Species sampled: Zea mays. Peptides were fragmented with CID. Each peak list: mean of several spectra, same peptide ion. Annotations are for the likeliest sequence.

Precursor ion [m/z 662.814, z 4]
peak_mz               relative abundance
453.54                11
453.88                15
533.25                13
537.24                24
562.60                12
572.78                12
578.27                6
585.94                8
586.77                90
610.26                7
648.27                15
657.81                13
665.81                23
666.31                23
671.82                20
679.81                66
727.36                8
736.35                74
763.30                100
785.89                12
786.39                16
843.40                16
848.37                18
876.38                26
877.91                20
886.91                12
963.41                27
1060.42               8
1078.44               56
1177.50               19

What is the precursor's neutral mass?
Taking the proton mass 1.00728 off the m/z and then multiplying by 4 gives 2647.227 Da.

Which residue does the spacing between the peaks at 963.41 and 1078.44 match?
The gap comes to 115.03. The residue that fits is aspartate (D), residue mass 115.03.

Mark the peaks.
[(533.25, "y4"), (648.27, "y5 +D"), (763.30, "y6 +D"), (876.38, "y7 +I"), (963.41, "y8 +S"), (1078.44, "y9 +D"), (1177.50, "y10 +V"), (610.26, "b5"), (848.37, "b7 +HT"), (537.24, "b9(2+) +PQ"), (586.77, "b10(2+) +V"), (679.81, "b11(2+) +W"), (453.54, "b11(3+)"), (736.35, "b12(2+) +L"), (785.89, "b13(2+) +V"), (843.40, "b14(2+) +D"), (562.60, "b14(3+)"), (886.91, "b15(2+) +S"), (1060.42, "y9-18"), (877.91, "b15-18(2+)"), (453.88, "b11(3+) isotope"), (786.39, "b13(2+) isotope")]

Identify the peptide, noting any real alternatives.
RSDNHHTPQVWLVDSIDDEEQK
Estimated confidence: 0.99

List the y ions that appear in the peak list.
y4, y5, y6, y7, y8, y9 and y10.

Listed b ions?
b5, b7, b9, b10, b11, b12, b13, b14 and b15.